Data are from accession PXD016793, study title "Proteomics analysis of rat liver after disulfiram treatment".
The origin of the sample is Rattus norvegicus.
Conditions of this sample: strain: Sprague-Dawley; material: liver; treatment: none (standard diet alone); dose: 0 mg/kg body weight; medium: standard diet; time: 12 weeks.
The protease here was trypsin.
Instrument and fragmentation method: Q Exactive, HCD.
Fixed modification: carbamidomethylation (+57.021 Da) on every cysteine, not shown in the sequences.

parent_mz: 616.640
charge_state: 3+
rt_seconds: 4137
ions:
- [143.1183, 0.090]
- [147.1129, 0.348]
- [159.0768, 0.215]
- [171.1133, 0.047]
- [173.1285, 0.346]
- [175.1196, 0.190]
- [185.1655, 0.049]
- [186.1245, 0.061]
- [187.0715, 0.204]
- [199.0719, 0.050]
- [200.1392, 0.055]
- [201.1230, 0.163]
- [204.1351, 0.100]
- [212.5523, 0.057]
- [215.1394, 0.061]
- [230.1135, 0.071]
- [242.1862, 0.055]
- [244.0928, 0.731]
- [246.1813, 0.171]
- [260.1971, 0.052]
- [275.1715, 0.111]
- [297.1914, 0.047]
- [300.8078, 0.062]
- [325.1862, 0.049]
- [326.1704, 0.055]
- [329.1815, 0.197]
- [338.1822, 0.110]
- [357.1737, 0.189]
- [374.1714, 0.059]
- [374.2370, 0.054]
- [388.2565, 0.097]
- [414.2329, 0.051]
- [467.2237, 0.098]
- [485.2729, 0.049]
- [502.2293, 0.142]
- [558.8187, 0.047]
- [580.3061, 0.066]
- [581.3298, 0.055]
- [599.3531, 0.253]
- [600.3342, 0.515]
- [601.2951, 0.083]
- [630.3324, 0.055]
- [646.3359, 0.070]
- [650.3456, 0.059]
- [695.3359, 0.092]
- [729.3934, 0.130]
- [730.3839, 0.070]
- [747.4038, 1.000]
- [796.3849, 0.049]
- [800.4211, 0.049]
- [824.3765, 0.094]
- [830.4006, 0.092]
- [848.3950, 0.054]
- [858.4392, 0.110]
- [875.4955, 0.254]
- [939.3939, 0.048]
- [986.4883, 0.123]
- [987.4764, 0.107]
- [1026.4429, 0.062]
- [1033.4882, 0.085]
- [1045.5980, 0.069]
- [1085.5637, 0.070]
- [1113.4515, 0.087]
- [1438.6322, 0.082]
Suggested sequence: LPAKPEVSSDEDIQ(deam)YR
Certainty: highly likely
Close rivals: -
Modified residues: deamidation on Q14
Elemental formula: C80H126N20O30
Theoretical neutral mass: 1846.8949 Da
Backbone bonds with an ion: 10 of 15
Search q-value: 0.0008
Source protein: Trifunctional enzyme subunit alpha, mitochondrial (Hadha, Q64428)
Residues: 661-676
Taxon: Rattus norvegicus
Labelled peaks: 175.1196: y(1), 338.1822: y(2), 467.2237: y(3), 580.3061: y(4), 695.3359: y(5), 824.3765: y(6), 939.3939: y(7), 1026.4429: y(8), 1113.4515: y(9), 1438.6322: y(12)